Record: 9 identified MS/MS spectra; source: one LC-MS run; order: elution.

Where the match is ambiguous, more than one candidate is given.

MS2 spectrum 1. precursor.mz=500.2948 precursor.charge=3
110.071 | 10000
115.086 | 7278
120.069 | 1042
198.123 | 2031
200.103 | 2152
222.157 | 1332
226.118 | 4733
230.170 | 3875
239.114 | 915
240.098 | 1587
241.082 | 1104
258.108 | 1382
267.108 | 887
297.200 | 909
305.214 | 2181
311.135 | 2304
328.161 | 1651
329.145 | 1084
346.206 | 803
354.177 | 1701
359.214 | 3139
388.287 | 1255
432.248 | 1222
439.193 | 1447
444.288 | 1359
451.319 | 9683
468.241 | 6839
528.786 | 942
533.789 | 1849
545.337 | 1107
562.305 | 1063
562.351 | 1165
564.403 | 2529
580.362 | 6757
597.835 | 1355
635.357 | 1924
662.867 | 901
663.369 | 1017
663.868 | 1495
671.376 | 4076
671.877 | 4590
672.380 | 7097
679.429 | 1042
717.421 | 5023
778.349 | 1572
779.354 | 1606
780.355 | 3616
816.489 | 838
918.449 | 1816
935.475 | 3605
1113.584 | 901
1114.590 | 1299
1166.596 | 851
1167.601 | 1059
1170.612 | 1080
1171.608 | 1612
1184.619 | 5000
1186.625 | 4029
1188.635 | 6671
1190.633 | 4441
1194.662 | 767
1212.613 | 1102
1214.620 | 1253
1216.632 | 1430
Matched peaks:
y1: 451.319
y2: 564.403
y3: 679.429
b3²⁺: 346.206
b5: 935.475
b5²⁺: 468.241
b2-NH3: 545.337
b5-NH3: 918.449
cleaved tag: 305.214
Match: (tmtpro)-RTEEDLK(tmtpro)
Probability: 0.95
Protein: Tumor susceptibility gene 101 protein (TSG101, Q99816)
Taxon: Homo sapiens

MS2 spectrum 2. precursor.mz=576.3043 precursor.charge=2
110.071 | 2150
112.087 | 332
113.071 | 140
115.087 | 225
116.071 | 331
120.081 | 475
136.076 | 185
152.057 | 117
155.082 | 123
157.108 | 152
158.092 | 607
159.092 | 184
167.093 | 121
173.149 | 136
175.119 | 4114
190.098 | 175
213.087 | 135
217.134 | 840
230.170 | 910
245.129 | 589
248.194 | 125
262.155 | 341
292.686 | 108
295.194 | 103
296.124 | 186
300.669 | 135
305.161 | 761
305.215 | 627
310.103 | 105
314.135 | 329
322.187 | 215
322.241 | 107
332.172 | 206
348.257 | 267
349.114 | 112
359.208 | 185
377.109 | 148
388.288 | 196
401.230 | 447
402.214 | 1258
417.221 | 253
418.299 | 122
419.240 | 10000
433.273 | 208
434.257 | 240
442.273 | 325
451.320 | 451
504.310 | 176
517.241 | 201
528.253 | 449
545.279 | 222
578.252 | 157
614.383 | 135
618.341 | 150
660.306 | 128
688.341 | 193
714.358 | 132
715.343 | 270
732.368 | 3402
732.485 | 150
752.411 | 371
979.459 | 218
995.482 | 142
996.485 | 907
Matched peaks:
y1: 175.119
y2: 322.187
y3: 419.240
y6: 732.368
b3: 618.341
y1-H2O: 157.108
y1-NH3: 158.092
y2-NH3: 305.161
y3-H2O: 401.230
y3-NH3: 402.214
y4-NH3: 517.241
y6-H2O: 714.358
y6-NH3: 715.343
int DP: 213.087
int PF-CO: 217.134
int PF: 245.129
int PTD-H2O: 296.124
int PTD: 314.135
imm(R-NH3): 112.087
imm(F): 120.081
cleaved tag: 305.215
Match: (tmtpro)-DPTDPFR
Probability: 0.95
Protein: Laminin subunit alpha-5 (LAMA5, O15230)
Taxon: Homo sapiens

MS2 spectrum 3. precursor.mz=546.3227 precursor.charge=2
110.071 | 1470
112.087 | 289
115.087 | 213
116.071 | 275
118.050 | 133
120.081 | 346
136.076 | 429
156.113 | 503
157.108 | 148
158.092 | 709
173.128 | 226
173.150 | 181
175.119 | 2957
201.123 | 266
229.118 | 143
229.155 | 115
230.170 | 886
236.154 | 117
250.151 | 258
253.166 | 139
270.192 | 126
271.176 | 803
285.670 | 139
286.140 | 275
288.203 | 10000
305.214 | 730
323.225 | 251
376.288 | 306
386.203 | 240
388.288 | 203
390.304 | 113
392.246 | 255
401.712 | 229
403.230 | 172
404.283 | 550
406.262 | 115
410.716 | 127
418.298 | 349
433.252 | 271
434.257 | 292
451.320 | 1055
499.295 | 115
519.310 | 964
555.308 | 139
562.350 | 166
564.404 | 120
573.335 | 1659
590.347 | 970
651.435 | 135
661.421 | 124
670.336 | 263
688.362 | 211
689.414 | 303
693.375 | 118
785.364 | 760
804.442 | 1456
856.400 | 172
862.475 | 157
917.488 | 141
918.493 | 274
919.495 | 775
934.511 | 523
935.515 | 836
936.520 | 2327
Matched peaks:
y1: 175.119
y2: 288.203
y3: 403.230
y5: 573.335
y6: 688.362
b1: 404.283
b2: 519.310
b3: 590.347
b4: 689.414
b5: 804.442
y1-H2O: 157.108
y1-NH3: 158.092
y2-H2O: 270.192
y2-NH3: 271.176
y3-NH3: 386.203
a1: 376.288
a3: 562.350
a4: 661.421
int DL-CO: 201.123
int DL: 229.118
int DAV: 286.140
imm(R-NH3): 112.087
cleaved tag: 305.214
Match: (tmtpro)-VDAVDLR
Probability: 0.99
Protein: Zinc finger FYVE domain-containing protein 16 (ZFYVE16, Q7Z3T8)
Taxon: Homo sapiens
Further peaks fit a co-eluting peptide: (tmtpro)-SYDDAESLK(tmtpro), 3+, precursor 545.96. Ions: y1 451.320, b2 555.308, y2 564.404, y3 651.435, b3 670.336, b4 785.364, b5 856.400

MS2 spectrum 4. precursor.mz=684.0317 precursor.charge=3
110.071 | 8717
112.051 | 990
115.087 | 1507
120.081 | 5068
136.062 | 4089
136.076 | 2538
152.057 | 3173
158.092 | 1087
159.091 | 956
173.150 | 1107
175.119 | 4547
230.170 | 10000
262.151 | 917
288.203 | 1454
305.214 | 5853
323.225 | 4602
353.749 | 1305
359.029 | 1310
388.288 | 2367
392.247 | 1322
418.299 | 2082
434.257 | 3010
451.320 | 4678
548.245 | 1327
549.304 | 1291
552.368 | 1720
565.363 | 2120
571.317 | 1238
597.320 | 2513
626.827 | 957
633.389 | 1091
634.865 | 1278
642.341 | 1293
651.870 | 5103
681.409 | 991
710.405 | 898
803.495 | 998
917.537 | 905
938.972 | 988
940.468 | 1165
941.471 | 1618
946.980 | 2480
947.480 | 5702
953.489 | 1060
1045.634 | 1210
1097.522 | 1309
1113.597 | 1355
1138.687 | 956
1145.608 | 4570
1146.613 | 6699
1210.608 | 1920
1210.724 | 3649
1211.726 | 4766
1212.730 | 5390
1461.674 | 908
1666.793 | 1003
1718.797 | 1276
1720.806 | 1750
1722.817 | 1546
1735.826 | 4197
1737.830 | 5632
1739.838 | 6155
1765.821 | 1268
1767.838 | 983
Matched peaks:
y1: 451.320
y2: 552.368
y3: 681.409
y6²⁺: 549.304
b1: 434.257
b2: 597.320
b3: 710.405
b5: 953.489
imm(Y): 136.076
cleaved tag: 305.214
Match: (tmtpro)-EYLQDRMEETK(tmtpro)
Probability: 0.90
Protein: Protein FAM210A (FAM210A, Q96ND0)
Taxon: Homo sapiens

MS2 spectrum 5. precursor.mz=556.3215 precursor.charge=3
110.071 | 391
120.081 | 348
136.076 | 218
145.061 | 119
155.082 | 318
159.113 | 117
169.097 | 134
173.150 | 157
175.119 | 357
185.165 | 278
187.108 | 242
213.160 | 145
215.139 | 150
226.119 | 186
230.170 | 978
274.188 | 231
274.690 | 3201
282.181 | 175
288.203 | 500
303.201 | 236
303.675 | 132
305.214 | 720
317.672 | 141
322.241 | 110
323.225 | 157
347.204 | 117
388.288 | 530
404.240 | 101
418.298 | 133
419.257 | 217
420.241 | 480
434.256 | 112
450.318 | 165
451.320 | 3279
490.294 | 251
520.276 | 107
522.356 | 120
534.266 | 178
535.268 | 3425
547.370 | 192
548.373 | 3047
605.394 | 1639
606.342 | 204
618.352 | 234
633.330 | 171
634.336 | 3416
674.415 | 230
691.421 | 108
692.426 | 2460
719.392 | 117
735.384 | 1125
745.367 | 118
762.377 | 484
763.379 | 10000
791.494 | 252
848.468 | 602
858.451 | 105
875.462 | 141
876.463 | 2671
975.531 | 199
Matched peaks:
y1: 451.320
y2: 548.373
y2²⁺: 274.690
y3: 605.394
y3²⁺: 303.201
y4: 692.426
y5: 791.494
b1: 420.241
b2: 535.268
b3: 634.336
b4: 763.379
b5: 876.463
b6: 975.531
y4-H2O: 674.415
b4-H2O: 745.367
b5-H2O: 858.451
a3: 606.342
a4: 735.384
a5: 848.468
int SG: 145.061
int GP: 155.082
int VS-CO: 159.113
int VS-H2O: 169.097
int LV-CO: 185.165
int VS: 187.108
int LV: 213.160
cleaved tag: 305.214
Match: (tmtpro)-DDVELVSGPK(tmtpro)
Probability: 0.99
Protein: Titin (TTN, Q8WZ42)
Taxon: Homo sapiens

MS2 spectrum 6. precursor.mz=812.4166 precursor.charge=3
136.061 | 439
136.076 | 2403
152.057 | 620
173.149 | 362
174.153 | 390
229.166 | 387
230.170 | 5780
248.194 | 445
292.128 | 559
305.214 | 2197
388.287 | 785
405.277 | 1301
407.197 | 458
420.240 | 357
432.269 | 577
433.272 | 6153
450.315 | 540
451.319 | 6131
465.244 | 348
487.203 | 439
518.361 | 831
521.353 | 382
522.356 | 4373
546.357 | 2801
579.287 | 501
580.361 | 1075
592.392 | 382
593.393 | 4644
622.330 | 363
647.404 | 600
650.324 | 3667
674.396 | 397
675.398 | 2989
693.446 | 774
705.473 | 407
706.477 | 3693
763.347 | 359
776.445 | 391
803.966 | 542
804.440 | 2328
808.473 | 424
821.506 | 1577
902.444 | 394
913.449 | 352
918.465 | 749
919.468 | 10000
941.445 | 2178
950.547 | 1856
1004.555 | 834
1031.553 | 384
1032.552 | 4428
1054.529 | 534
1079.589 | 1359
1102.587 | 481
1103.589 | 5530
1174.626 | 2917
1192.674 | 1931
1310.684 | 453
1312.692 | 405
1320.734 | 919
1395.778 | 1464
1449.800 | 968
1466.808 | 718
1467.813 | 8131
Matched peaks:
y1: 451.319
y2: 580.361
y3: 693.446
y4: 808.473
b1: 465.244
b3: 579.287
b4: 650.324
b6: 941.445
b7: 1054.529
a4: 622.330
a6: 913.449
imm(Y): 136.076
cleaved tag: 305.214
Match: (tmtpro)-C(cam)GGAYQIGTTANEDLEK(tmtpro)
Probability: 0.99
Protein: NBAS subunit of NRZ tethering complex (NBAS, A2RRP1)
Taxon: Homo sapiens

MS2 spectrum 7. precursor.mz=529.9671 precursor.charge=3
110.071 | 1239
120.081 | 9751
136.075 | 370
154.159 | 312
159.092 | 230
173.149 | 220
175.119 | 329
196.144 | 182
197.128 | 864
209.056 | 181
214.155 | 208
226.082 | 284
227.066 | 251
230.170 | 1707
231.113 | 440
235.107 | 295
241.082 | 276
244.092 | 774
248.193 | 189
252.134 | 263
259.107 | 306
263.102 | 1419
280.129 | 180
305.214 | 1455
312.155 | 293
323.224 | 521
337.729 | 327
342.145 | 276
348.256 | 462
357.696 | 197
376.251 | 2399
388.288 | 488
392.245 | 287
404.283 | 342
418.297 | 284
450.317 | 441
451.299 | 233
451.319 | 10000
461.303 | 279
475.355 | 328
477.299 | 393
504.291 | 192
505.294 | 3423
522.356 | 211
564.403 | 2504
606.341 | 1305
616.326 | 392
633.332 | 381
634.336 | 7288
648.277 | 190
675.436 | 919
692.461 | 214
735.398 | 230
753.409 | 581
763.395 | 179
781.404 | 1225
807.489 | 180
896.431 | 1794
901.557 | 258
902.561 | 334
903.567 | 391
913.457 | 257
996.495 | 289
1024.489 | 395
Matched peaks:
y1: 451.319
y2: 564.403
y3: 692.461
y4: 807.489
b1: 376.251
b2: 505.294
b3: 634.336
b4: 781.404
b5: 896.431
b6: 1024.489
y3-NH3: 675.436
b3-H2O: 616.326
b4-H2O: 763.395
a1: 348.256
a2: 477.299
a3: 606.341
a4: 753.409
a6: 996.495
int FD-CO: 235.107
int DQ: 244.092
int FD: 263.102
imm(F): 120.081
cleaved tag: 305.214
Match: (tmtpro)-AEEFDQIK(tmtpro)
Probability: 0.99
Protein: Activating signal cointegrator 1 complex subunit 3 (ASCC3, Q8N3C0)
Taxon: Homo sapiens

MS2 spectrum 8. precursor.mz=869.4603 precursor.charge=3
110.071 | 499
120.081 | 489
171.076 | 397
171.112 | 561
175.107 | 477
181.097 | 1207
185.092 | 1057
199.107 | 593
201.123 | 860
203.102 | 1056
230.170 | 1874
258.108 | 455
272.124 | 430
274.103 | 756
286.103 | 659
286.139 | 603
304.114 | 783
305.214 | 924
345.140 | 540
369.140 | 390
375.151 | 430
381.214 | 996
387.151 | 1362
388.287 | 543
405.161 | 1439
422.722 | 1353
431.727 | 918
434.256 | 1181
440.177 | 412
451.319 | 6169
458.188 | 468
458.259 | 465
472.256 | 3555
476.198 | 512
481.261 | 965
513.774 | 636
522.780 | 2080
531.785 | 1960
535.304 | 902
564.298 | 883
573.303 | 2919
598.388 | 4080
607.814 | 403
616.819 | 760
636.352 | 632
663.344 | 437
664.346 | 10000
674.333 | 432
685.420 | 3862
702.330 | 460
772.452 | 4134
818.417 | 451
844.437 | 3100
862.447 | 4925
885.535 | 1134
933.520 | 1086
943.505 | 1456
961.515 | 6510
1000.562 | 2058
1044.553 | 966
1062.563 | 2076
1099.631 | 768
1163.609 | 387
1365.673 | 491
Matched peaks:
y1: 451.319
y2: 598.388
y3: 685.420
y4: 772.452
y5: 885.535
y6: 1000.562
y7: 1099.631
b1: 434.256
b2: 535.304
b3: 664.346
b5: 862.447
b6: 961.515
b7: 1062.563
b8: 1163.609
b10: 1365.673
b5-H2O: 844.437
b6-H2O: 943.505
b7-H2O: 1044.553
a3: 636.352
a6: 933.520
int AV: 171.112
int TT-CO: 175.107
int PT-H2O: 181.097
int TT-H2O: 185.092
int PT: 199.107
int TV: 201.123
int TT: 203.102
int DAA: 258.108
int SDA: 274.103
int TSD-H2O: 286.103
int AVD: 286.139
int TSD: 304.114
int SDAA: 345.140
int TSDA: 375.151
int TTSD: 405.161
imm(F): 120.081
cleaved tag: 305.214
Match: (tmtpro)-ETEPTVTTSDAAVDLSSFK(tmtpro)
Probability: 0.99
Protein: Multiple PDZ domain protein (MPDZ, O75970)
Taxon: Homo sapiens

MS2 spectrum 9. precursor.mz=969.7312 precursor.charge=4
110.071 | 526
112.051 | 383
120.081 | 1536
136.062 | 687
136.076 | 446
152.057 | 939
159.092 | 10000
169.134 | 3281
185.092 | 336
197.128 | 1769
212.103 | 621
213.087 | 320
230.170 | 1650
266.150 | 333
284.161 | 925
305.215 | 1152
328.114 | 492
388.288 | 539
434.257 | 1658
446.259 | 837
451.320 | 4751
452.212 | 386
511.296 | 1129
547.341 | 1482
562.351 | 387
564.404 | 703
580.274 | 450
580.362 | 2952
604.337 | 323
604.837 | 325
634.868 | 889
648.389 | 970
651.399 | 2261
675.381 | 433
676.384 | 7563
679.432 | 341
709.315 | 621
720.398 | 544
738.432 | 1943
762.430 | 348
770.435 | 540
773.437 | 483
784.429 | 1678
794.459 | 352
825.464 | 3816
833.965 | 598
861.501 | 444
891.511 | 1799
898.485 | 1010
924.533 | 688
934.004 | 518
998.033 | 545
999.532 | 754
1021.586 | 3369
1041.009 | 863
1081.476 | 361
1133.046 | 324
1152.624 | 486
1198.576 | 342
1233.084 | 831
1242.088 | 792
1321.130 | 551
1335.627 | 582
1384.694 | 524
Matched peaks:
y1: 451.320
y2: 580.362
y3: 651.399
y4: 738.432
y5: 825.464
y6: 924.533
y7: 1021.586
y7²⁺: 511.296
y8²⁺: 604.337
b1: 434.257
b2: 547.341
b3: 676.384
b4: 773.437
b6: 999.532
b9: 1384.694
b15²⁺: 1041.009
b17²⁺: 1133.046
b18²⁺: 1198.576
b19²⁺: 1242.088
y2-H2O: 562.351
b19-H2O²⁺: 1233.084
a3: 648.389
int PV-CO: 169.134
int PS: 185.092
int PV: 197.128
int PVS-H2O: 266.150
int PVS: 284.161
int PPEQ: 452.212
int PPEQQ: 580.274
int PPEQQE: 709.315
imm(W): 159.092
cleaved tag: 305.215
y8²⁺ M+1: 604.837
Match: (tmtpro)-ELEPPEQQEPGERQEPSMSWWPVSSAEK(tmtpro)
Probability: 0.99
Protein: Integrin alpha-7 (ITGA7, Q13683)
Taxon: Homo sapiens
Further peaks fit a co-eluting peptide: (tmtpro)-HRIELTVDGNQVEAQSPNPASTSADTNDPVFVGGFPDDLK(tmtpro), 5+, precursor 970.09. Ions: y2 564.404, y3 679.432, y4 794.459, y5 891.511, y8 1152.624

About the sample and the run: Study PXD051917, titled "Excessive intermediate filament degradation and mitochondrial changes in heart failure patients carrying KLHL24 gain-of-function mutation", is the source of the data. Species: Homo sapiens. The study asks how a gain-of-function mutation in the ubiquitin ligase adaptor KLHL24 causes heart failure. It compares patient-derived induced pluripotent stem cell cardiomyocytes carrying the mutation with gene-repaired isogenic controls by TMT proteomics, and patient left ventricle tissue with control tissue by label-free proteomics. Digestion of the proteins employed trypsin. Note that the data were acquired on Orbitrap Exploris 480 with HCD fragmentation.